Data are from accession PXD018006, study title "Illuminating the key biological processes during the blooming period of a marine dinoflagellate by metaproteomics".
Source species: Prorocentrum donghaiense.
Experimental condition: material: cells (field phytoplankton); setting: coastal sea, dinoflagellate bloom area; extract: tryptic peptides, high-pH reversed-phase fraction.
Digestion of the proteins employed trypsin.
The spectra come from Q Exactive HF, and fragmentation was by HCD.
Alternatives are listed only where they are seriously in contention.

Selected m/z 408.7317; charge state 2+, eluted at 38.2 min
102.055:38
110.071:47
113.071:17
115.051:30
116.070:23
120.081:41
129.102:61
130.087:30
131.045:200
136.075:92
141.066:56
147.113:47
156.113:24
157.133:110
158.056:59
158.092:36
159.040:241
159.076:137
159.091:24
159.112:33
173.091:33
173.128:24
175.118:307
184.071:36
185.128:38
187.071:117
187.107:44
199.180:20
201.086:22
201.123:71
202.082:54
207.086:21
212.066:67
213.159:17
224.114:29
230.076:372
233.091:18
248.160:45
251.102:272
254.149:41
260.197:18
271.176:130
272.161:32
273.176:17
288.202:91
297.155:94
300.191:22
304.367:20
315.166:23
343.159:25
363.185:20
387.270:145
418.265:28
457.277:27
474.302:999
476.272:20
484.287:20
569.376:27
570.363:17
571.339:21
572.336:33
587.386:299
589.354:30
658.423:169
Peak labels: a(1)+ = 131.045; internal AL-CO = 157.133; y(1)-NH3+ = 158.092; b(1)+ = 159.040; internal SV-CO = 159.112; internal LS-CO = 173.128; y(1)+ = 175.118; internal AL = 185.128; internal SV = 187.107; internal LS = 201.123; a(2)+ = 202.082; b(2)-H2O+ = 212.066; internal VL = 213.159; b(2)+ = 230.076; internal ALS-H2O = 254.149; y(2)-NH3+ = 271.176; internal ALS = 272.161; y(2)+ = 288.202; internal LSV = 300.191; a(3)+ = 315.166; b(3)+ = 343.159; y(3)+ = 387.270; y(4)-NH3+ = 457.277; y(4)+ = 474.302; y(5)-H2O+ = 569.376; y(5)-NH3+ = 570.363; y(5)+ = 587.386; y(6)+ = 658.423
Possible peptides:
1. (carb)-DALSVLR (very likely, 90%)
PTMs: carbamylation on the N-terminus; Precursor mass error: -1.6 ppm; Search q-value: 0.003; Observed mass: 815.449 Da; Stretches of unproven order: none